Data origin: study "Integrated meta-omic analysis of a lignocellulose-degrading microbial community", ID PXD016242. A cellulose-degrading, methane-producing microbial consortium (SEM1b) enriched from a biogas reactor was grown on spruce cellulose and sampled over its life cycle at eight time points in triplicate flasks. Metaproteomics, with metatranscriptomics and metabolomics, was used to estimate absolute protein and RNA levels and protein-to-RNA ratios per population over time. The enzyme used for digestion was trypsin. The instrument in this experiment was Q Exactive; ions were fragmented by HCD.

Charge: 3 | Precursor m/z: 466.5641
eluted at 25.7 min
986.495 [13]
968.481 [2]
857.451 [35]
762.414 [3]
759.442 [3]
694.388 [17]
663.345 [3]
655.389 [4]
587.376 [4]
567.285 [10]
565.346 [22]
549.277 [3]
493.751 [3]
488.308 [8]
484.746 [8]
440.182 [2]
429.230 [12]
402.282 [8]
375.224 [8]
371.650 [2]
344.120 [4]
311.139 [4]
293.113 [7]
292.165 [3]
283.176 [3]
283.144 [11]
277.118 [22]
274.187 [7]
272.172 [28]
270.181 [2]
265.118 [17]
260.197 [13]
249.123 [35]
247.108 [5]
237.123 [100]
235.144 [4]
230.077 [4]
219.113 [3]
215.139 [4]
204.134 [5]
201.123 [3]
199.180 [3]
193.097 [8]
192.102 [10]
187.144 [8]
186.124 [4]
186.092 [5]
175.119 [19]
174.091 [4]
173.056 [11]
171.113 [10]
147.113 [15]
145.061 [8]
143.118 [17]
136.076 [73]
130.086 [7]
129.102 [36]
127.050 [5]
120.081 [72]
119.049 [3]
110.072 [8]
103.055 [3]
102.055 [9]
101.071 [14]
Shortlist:
  TYFEYEYKVR	99%
Modifications: none | Elemental formula: C67H92N14O19 | Matched intensity: 64% | Cleavages seen: 8 of 9 | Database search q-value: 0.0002 | Protein match: Succinyl-diaminopimelate desuccinylase (COPRO5265_0246, B5Y767) | Order not fixed by the main ion series: T1-Y2
Identified fragments: 102.055 [immonium E]; 120.081 [immonium F]; 136.076 [immonium Y]; 175.119 [y1]; 237.123 [a2]; 247.108 [b2-H2O]; 249.123 [internal-FE-CO]; 265.118 [b2]; 274.187 [y2]; 277.118 [internal-FE]; 283.144 [internal-YF-CO]; 283.176 [y4++]; 292.165 [internal-YK]; 293.113 [internal-EY]; 311.139 [internal-YF]; 402.282 [y3]; 429.230 [y6++]; 440.182 [internal-YFE]; 484.746 [y7-H2O++]; 493.751 [y7++]; 565.346 [y4]; 567.285 [y8++]; 694.388 [y5]; 857.451 [y6]; 968.481 [y7-H2O]; 986.495 [y7]
Another precursor seems to contribute: DGGNVIDLK, charge 2, m/z 465.75; its peaks: 147.113 [y1]; 173.056 [b2]; 230.077 [b3]; 260.197 [y2]; 344.120 [b4]; 375.224 [y3]; 488.308 [y4]; 587.376 [y5]